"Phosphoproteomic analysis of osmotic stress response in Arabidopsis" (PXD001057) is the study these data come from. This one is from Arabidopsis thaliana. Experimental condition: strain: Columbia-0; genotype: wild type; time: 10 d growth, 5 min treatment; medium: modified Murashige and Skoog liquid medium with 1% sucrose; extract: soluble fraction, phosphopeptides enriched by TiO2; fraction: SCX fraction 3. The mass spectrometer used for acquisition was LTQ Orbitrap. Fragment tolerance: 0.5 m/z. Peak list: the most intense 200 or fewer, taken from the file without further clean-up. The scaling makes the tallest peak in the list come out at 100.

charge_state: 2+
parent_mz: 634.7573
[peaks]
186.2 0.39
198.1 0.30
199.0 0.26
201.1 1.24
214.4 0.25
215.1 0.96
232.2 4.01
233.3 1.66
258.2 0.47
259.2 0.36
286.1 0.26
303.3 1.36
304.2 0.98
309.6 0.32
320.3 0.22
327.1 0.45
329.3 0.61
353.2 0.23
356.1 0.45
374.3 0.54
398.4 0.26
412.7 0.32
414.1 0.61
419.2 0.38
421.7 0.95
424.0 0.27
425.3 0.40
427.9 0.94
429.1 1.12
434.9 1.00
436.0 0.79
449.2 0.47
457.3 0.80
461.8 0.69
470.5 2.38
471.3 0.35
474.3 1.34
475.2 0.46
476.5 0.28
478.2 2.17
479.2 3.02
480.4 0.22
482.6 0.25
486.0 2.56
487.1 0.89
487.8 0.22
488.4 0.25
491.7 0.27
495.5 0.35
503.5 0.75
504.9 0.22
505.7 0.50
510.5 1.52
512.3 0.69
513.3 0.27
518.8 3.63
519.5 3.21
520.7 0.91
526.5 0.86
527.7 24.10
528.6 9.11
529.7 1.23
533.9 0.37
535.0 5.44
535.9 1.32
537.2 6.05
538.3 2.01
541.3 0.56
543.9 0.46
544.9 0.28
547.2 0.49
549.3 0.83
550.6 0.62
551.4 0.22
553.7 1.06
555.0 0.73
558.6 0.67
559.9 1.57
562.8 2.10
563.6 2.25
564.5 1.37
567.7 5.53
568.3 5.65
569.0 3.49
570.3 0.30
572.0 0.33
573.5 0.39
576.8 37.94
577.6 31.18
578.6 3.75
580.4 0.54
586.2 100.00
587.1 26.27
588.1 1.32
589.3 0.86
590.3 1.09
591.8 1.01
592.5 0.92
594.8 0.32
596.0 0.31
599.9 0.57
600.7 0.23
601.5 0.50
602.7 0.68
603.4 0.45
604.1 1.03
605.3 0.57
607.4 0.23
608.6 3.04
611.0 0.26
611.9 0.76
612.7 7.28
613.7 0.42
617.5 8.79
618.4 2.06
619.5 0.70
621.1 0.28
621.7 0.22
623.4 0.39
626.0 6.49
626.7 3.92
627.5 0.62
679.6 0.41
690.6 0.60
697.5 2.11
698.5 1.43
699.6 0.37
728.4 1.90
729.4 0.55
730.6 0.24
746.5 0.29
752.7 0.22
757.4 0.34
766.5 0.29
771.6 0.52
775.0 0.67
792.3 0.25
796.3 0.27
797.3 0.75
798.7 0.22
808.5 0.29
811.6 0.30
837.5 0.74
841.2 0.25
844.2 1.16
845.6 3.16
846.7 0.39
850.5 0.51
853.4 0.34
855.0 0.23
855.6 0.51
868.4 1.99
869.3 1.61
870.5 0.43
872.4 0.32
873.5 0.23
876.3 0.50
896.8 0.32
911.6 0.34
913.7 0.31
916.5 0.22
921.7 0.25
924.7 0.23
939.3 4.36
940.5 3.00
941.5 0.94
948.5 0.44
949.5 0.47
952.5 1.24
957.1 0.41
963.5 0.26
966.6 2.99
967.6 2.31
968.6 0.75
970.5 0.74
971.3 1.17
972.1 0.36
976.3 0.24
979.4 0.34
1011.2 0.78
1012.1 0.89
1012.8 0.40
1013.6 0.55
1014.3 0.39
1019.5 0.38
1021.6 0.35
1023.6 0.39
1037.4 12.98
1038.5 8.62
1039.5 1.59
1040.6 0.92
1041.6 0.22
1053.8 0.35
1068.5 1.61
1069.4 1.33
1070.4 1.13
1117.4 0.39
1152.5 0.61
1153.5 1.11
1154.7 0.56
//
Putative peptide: SLGS(ph)FRS(ph)AAN(deam)V-(amid)
Estimated confidence: likely
Close rivals: S(ph)LGSFRS(ph)AAN(deam)V-(amid) - unlikely
Annotated peaks, assuming the first:
232.2: y_2
697.5: y_6
535.0: y_9(2+)
966.6: b_8
1037.4: b_9
576.8: b_10(2+)
486.0: y_9-98(2+)
939.3: b_9-98
527.7: b_10-98(2+)
586.2: precursor-98(2+)
940.5: b_9-98+i
967.6: b_8+i
1038.5: b_9+i